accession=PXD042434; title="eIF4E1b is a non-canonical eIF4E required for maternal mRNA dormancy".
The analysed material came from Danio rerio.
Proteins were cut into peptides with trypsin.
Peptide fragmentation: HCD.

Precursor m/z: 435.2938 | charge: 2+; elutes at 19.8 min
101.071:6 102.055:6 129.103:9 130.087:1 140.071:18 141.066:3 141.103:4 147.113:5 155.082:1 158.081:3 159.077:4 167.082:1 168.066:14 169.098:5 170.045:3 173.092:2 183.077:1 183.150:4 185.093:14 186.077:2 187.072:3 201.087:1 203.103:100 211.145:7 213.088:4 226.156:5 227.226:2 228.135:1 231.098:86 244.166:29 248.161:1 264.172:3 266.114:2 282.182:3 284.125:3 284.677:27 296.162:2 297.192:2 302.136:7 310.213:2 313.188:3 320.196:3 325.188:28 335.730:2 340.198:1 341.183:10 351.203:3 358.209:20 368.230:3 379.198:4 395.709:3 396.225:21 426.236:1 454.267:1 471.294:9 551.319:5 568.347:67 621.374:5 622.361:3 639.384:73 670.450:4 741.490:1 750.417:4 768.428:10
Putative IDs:
1) KAPVLITK - 0.90
Calculated mass: 868.5746 Da
Error: -1.8 ppm
Share of listed intensity explained: 4%
Bonds covered: 5 of 7
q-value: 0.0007
Source protein: NAD(P) transhydrogenase, mitochondrial isoform X1 (nnt, A0AC58I8H8)
Residues: 320-327
Order not shown by the fragments: V4-I6
Interpreted peaks: y1-18 (129.103), y1-17 (130.087), y1 (147.113), y2 (248.161), b3 (297.192), y6(2+) (335.730), y6 (670.450), y7 (741.490)